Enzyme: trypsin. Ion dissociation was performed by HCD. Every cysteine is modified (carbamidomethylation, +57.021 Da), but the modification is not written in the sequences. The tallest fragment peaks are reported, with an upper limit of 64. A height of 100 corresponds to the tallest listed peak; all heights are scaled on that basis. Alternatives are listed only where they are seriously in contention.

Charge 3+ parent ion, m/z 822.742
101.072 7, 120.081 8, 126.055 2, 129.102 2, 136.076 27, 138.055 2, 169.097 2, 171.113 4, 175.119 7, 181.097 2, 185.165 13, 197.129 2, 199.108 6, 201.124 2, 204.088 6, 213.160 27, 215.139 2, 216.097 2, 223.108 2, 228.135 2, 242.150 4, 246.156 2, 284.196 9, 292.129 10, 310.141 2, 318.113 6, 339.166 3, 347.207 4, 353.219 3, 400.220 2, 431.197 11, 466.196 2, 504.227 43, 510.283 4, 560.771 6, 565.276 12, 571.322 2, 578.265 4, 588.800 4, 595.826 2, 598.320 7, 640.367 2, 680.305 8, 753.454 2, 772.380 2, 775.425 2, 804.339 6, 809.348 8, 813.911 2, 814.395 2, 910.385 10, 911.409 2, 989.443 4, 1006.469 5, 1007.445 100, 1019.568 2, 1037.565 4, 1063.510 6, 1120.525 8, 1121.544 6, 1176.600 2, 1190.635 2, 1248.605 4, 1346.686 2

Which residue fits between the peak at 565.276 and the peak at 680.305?
Between the peaks lies a gap of 115.029, matching asparagine (N) with deamidation, for which the residue mass is 115.027.

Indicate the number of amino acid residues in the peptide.
23 residues long.

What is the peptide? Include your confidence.
VLAPASTLQSSYQIPTEN(+0.98)SMTAR
P(correct): 0.99

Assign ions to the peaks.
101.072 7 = immonium Q, 120.081 8 = unknown, 126.055 2 = unknown, 129.102 2 = unknown, 136.076 27 = immonium Y, 138.055 2 = unknown, 169.097 2 = int(AP), 171.113 4 = int(PT-CO), 175.119 7 = y1, 181.097 2 = int(PT-H2O), 185.165 13 = a2, 197.129 2 = int(TL-H2O), 199.108 6 = int(PT), 201.124 2 = unknown, 204.088 6 = unknown, 213.160 27 = b2, 215.139 2 = int(TL), 216.097 2 = int(QS), 223.108 2 = unknown, 228.135 2 = unknown, 242.150 4 = int(LQ), 246.156 2 = y2, 284.196 9 = b3, 292.129 10 = int(YQ), 310.141 2 = unknown, 318.113 6 = unknown, 339.166 3 = unknown, 347.207 4 = y3, 353.219 3 = int(LAPA), 400.220 2 = unknown, 431.197 11 = unknown, 466.196 2 = int(QSSY), 504.227 43 = y9++, 510.283 4 = unknown, 560.771 6 = y10++, 565.276 12 = y5, 571.322 2 = unknown, 578.265 4 = unknown, 588.800 4 = unknown, 595.826 2 = unknown, 598.320 7 = int(PASTLQ), 640.367 2 = b7, 680.305 8 = y6, 753.454 2 = b8, 772.380 2 = unknown, 775.425 2 = unknown, 804.339 6 = unknown, 809.348 8 = y7, 813.911 2 = unknown, 814.395 2 = unknown, 910.385 10 = y8, 911.409 2 = unknown, 989.443 4 = y9-H2O, 1006.469 5 = unknown, 1007.445 100 = y9, 1019.568 2 = unknown, 1037.565 4 = b11-H2O, 1063.510 6 = unknown, 1120.525 8 = y10, 1121.544 6 = unknown, 1176.600 2 = unknown, 1190.635 2 = unknown, 1248.605 4 = y11, 1346.686 2 = b13

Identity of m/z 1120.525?
That peak, m/z 1120.525, is y10: the last 10 residues (IPTENSMTAR), charge 1+.

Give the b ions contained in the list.
b2, b3, b7, b8 and b13.